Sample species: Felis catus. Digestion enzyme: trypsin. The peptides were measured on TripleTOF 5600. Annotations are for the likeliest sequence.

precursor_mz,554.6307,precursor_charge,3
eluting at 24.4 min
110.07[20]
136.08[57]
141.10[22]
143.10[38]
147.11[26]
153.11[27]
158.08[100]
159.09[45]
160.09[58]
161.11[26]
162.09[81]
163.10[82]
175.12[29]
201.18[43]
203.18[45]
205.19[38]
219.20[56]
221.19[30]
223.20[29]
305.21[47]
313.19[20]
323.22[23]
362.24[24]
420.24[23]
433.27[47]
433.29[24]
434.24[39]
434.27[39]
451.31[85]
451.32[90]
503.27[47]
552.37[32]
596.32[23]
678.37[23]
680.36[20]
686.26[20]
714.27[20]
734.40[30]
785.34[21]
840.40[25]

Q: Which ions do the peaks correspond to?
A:
- 451.32: y1+
- 433.27: b1+
- 596.32: b2+
- 840.40: b4+
- 136.08: Y immonium
- 159.09: W immonium
- 305.21: intact tag

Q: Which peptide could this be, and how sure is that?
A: [+304.2054]-QYEDGQWK[+304.2054]
Confidence: high

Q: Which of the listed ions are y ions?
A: y1.

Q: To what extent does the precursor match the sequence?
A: The error is +1.9 ppm relative to the theoretical m/z of 554.6296.

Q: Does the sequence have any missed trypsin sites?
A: No missed sites.